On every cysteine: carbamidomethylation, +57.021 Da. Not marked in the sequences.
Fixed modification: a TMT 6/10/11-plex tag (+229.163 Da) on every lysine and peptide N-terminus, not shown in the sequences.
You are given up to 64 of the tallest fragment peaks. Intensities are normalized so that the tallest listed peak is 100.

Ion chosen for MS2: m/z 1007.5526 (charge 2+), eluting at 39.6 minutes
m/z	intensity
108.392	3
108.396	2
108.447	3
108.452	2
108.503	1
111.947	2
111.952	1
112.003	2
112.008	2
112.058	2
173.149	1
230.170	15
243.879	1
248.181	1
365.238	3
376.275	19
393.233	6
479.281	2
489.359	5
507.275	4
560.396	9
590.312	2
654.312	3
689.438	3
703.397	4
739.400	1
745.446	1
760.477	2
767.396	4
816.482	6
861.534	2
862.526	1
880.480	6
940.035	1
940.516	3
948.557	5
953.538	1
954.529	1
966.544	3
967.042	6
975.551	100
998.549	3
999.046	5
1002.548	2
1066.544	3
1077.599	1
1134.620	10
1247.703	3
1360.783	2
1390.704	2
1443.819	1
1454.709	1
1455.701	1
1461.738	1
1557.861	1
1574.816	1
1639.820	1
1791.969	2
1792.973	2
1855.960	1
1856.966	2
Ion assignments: 376.28 y1 | 489.36 y2 | 560.40 y3 | 689.44 y4 | 760.48 y5 | 948.56 y7 | 1077.60 y8 | 1134.62 y9 | 1247.70 y10 | 1360.78 y11 | 393.23 b1 | 507.28 b2 | 654.31 b3 | 767.40 b4 | 880.48 b5 | 1066.54 b7 | 1454.71 b11 | 1443.82 y12-CH4SO | 1557.86 y13-CH4SO | 590.31 b3-CH4SO | 703.40 b4-CH4SO | 816.48 b5-CH4SO | 1002.55 b7-CH4SO | 1390.70 b11-CH4SO | 1461.74 b12-CH4SO | 1574.82 b13-CH4SO | 365.24 a1 | 479.28 a2 | 739.40 a4 | 975.55 precursor-CH4SO++ | 998.55 precursor-H2O++ | 999.05 precursor-NH3++ | 230.17 intact tag | 1455.70 b11 isotope
Call: YNM(ox)LIGESTAEAIK
Confidence: 0.99
Runners-up: -
Modified residues: oxidation on M3; Theoretical neutral mass: 2013.0858 Da; Explained intensity: 82%; Backbone bonds with an ion: 12 of 13; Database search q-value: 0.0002; Order not shown by the fragments: S8-T9

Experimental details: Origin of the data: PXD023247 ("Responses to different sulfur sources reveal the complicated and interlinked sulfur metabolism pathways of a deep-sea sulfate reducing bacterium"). The sample was prepared from Oceanidesulfovibrio marinus. Recorded for this sample: run type: fraction series; strain: CS1; material: cells. Peptides were produced with trypsin as the protease. Instrument: Q Exactive Plus, HCD.